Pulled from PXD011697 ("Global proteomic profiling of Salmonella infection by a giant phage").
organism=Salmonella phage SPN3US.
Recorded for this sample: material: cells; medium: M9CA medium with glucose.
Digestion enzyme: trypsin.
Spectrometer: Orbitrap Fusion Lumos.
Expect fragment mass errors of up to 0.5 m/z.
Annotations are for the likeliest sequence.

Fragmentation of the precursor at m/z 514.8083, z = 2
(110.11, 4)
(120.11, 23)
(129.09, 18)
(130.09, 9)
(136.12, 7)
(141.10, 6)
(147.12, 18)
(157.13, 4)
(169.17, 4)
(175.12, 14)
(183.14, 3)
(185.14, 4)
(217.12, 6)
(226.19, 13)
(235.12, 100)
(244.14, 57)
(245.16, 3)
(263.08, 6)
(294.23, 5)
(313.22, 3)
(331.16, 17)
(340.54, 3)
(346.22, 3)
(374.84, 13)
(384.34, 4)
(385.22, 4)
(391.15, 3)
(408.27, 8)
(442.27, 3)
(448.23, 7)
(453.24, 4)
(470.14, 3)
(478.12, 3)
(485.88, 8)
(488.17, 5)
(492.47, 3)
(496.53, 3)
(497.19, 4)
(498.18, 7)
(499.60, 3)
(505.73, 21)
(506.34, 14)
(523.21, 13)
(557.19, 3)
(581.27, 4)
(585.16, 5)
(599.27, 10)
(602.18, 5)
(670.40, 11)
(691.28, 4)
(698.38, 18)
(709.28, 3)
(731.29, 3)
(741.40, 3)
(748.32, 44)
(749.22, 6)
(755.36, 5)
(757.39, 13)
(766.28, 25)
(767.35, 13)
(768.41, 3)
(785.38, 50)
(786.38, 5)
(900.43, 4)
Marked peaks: 147.12: y1, 244.14: y2, 331.16: y3, 385.22: b3, 498.18: b4, 599.27: b5, 698.38: b6, 785.38: b7, 226.19: y2-H2O, 313.22: y3-H2O, 755.36: y7-H2O, 581.27: b5-H2O, 670.40: a6, 757.39: a7, 129.09: a1 or y1-H2O, 505.73: precursor-H2O²⁺, 786.38: b7 iso1
ID: RVEITVSPK - 99%
Molecular formula: C45H81N13O14; Calculated mass: 1027.6026 Da; Precursor mass error: -0.5 ppm; Explained intensity: 39%; Bonds covered: 6 of 8; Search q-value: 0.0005; Source protein: Uncharacterized protein (SPN3US_0106, G5DEJ9); Residues: 122-130; Species: Salmonella phage; Measured neutral mass: 1027.602 Da; Order not fixed by the main ion series: R1-E3